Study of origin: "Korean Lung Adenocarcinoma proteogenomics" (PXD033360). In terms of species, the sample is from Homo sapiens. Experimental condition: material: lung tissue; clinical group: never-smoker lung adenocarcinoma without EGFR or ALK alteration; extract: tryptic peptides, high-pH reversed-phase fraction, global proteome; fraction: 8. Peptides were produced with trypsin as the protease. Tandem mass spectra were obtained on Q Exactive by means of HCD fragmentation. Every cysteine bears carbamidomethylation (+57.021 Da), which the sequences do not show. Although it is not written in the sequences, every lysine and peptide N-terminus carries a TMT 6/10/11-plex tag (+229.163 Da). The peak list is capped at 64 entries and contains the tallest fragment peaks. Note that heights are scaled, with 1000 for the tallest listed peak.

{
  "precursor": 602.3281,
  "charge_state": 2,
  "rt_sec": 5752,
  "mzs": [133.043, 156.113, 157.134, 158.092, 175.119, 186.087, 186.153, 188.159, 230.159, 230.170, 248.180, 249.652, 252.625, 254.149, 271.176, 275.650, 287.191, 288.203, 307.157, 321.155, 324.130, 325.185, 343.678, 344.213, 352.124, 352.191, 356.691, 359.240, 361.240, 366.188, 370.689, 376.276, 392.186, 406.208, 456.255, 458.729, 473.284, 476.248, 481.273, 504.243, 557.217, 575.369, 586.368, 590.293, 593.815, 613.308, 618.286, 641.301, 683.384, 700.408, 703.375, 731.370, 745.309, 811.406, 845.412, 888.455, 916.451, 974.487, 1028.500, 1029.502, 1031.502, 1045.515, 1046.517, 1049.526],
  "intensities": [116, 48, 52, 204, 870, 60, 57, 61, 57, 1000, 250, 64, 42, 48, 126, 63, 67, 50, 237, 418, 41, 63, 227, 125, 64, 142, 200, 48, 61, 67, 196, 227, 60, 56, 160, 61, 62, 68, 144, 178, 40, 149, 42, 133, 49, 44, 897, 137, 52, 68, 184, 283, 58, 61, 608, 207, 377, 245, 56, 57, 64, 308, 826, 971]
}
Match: GGCNINAIR, firm
Modified residues: only the fixed ones; Chemical formula: C46[13C]4H87N16[15N]O15S; Calculated mass: 1202.6393 Da; Error: +2.0 ppm; Share of listed intensity explained: 50%; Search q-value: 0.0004; Taxon: Homo sapiens; Neutral mass: 1202.642 Da; Order not fixed by the main ion series: none
Fragment ions: 133.043 = immonium C(cam); 158.092 = y1-NH3; 175.119 = y1; 230.170 = tag ion; 271.176 = y2-NH3; 287.191 = b1; 288.203 = y2; 344.213 = b2; 359.240 = y3; 456.255 = y4-NH3; 473.284 = y4; 476.248 = a3; 504.243 = b3; 586.368 = y5; 590.293 = a4; 593.815 = p-NH3(2+); 618.286 = b4; 683.384 = y6-NH3; 700.408 = y6; 703.375 = a5; 731.370 = b5; 845.412 = b6; 888.455 = a7; 916.451 = b7